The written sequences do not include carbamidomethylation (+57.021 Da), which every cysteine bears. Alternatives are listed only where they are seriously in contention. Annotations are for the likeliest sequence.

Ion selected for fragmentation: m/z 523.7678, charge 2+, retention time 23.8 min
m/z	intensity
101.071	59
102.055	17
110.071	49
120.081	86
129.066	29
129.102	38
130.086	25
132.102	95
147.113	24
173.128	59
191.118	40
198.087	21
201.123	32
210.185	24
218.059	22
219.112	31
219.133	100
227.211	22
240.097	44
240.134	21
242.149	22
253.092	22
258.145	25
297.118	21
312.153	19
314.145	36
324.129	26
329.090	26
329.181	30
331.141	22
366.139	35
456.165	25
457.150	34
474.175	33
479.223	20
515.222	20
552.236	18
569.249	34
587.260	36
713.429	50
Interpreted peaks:
y1 +L: 132.102
y2 +S: 219.133
b3 +QQG: 314.145
b4 +C: 474.175
b5 +L: 587.260
y2-H2O: 201.123
y3-H2O: 329.181
b2-NH3: 240.097
b3-NH3: 297.118
b4-H2O: 456.165
b4-NH3: 457.150
b5-H2O: 569.249
a1: 101.071
internal GC: 218.059
internal LQ: 242.149
internal GCL: 331.141
Best candidate: QQGCLLQSL
Probability: 99%
Alternatives: none
Formula: C43H75N13O15S
Error: -1.5 ppm
Matched intensity: 46%
Backbone bonds with an ion: 5 of 8
From protein: NACHT, LRR and PYD domains-containing protein 3 (Nlrp3, Q8R4B8)
Species: Mus musculus
Order taken from the database: Q1-G3, L6-Q7

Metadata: Taxon: Mus musculus. The digest was prepared with trypsin. The spectra come from Q Exactive HF, and fragmentation was by HCD.